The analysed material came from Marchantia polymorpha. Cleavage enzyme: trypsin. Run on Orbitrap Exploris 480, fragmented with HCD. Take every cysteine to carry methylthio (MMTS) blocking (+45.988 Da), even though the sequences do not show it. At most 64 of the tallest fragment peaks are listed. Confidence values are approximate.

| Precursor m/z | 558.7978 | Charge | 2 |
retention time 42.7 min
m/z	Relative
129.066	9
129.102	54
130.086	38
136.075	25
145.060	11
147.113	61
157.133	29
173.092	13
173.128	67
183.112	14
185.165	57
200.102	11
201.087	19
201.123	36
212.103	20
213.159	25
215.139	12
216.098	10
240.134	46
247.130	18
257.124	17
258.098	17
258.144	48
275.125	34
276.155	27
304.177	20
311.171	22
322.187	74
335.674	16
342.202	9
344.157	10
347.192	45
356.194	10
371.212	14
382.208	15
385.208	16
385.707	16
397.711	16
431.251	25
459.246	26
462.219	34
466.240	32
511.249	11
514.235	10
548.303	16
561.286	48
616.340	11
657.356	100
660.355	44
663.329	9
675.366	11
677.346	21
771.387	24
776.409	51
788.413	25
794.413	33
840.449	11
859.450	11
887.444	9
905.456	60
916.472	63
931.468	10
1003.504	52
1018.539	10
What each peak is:
173.128 → a2
916.472 → y9
147.113 → y1
129.102 → y1-H2O
1003.504 → y10
561.286 → y5
258.144 → b3
240.134 → b3-H2O
347.192 → y3
660.355 → y6
130.086 → y1-NH3
201.123 → b2
462.219 → y4
276.155 → y2
788.413 → y7
771.387 → y7-NH3
311.171 → b4-H2O
201.087 → AE internal
257.124 → GAQ internal
385.707 → y7-H2O 2+
385.208 → VVDA internal
183.112 → b2-H2O
173.092 → AE-CO internal
200.102 → AQ internal
145.060 → SG internal
859.450 → y8
216.098 → SGA internal
344.157 → SGAQ internal
356.194 → GAQV internal
129.066 → GA internal
Proposed sequence: LSGAQVVDAEK - 0.99
Elemental formula: C47H81N13O18; Matched intensity: 51%; Protein's organism: Marchantia polymorpha; Order taken from the database: none